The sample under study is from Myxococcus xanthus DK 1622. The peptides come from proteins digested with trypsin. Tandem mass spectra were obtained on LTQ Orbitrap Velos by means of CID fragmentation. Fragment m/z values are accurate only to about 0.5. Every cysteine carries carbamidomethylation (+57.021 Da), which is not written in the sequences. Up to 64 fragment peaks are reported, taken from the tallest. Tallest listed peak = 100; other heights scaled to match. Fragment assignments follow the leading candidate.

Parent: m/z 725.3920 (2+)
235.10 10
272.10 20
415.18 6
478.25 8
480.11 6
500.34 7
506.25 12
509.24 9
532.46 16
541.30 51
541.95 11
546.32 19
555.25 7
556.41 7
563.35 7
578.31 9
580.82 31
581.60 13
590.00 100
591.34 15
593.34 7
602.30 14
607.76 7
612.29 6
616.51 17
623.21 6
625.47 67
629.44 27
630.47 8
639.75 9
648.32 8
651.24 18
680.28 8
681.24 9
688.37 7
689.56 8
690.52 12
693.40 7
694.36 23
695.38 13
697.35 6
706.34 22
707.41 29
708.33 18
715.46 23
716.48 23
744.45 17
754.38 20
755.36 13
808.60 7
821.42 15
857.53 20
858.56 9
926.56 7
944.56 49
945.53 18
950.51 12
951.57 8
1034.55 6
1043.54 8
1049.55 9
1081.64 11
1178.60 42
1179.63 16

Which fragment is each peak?
* 272.10 = b3+
* 478.25 = a5+
* 500.34 = y4+
* 506.25 = b5+
* 541.30 = y9++
* 580.82 = y10-H2O++
* 590.00 = y10++
* 593.34 = b6+
* 612.29 = y5-NH3+
* 616.51 = y11-H2O++
* 625.47 = y11++
* 629.44 = y5+
* 630.47 = y5+ iso1
* 688.37 = b7-H2O+
* 706.34 = b7+
* 744.45 = y6+
* 821.42 = b8+
* 857.53 = y7+
* 858.56 = y7+ iso1
* 926.56 = y8-H2O+
* 944.56 = y8+
* 945.53 = y8+ iso1
* 950.51 = b9+
* 951.57 = b9+ iso1
* 1049.55 = b10+
* 1081.64 = y9+
* 1178.60 = y10+
* 1179.63 = y10+ iso1

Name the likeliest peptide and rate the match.
AEAPHSLDEVLLR
Reliability: 0.99

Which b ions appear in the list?
b3, b5, b6, b7, b8, b9 and b10.

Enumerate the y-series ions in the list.
y4, y5, y6, y7, y8, y9, y10 and y11.

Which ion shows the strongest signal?
At m/z 590.00: y10++, corresponding to the last 10 residues (PHSLDEVLLR), charge 2+.